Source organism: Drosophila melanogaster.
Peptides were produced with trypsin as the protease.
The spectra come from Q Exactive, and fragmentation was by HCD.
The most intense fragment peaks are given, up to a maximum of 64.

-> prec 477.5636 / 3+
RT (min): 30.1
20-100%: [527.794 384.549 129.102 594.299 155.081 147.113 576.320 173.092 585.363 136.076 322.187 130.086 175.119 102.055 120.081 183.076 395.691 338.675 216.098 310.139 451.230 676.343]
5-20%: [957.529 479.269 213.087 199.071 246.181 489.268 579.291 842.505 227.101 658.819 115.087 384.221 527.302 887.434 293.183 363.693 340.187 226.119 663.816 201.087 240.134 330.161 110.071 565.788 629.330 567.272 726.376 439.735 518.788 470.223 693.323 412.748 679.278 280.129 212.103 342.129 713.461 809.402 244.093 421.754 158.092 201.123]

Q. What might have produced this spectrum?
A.
- NEGSRPNPQEFR: very strong, 99%

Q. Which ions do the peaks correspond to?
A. 102.055 = imm. E, 120.081 = imm. F, 158.092 = y1-NH3, 175.119 = y1, 216.098 = a2, 226.119 = y3^2, 244.093 = b2, 322.187 = y2, 330.161 = y5-NH3^2, 338.675 = y5^2, 395.691 = y6^2, 451.230 = y3, 565.788 = y9^2, 579.291 = y4, 594.299 = y10^2, 658.819 = y11^2, 676.343 = y5, 887.434 = y7